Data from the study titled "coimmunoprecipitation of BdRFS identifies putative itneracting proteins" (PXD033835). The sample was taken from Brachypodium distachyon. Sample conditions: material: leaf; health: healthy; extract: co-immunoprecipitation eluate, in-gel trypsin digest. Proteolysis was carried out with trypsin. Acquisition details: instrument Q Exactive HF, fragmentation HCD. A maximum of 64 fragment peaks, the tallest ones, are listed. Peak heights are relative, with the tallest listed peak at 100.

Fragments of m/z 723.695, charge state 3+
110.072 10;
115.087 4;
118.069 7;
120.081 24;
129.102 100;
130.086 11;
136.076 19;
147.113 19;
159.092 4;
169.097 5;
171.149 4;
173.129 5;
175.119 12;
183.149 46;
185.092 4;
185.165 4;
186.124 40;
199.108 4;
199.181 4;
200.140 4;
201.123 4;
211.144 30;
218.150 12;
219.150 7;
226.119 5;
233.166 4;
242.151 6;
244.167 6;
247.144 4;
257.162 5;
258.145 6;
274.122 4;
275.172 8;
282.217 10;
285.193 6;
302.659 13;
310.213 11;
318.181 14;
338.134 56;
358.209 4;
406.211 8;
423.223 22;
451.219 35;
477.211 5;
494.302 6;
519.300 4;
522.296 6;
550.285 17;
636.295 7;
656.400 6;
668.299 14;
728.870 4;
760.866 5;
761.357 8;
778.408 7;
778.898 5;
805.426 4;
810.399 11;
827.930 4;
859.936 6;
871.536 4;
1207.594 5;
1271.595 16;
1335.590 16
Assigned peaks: y1 +K at 147.11; y2 +A at 218.15; y4 +YL at 494.30; y11 at 1335.59; y11(2+) at 668.30; y13(2+) +GK at 760.87; y14(2+) +V at 810.40; y15(2+) +V at 859.94; b3 +(-17.03)-QEP at 338.13; b4 +L at 451.22; b5 +V at 550.29; y1-H2O at 129.10; y1-NH3 at 130.09; y2-H2O at 200.14; y2-NH3 at 201.12; y11-CH4SO at 1271.60; y15-CH4SO(2+) at 827.93; a4 at 423.22; VGK internal at 285.19; PLV internal at 310.21; F immonium at 120.08; Y immonium at 136.08
Potential peptides: {"(-17.03)-QEPLVVGKPSTFM(+15.99)M(+15.99)DYLAK": "90%"}
Modifications: cyclisation to pyroglutamate on the N-terminus, oxidation on M13 and oxidation on M14
Calculated monoisotopic mass: 2168.0534 Da
Explained intensity: 54%
Bond coverage: 8 of 18
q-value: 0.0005
Protein: phosphoglycolate phosphatase (LOC100836828, I1IZ52)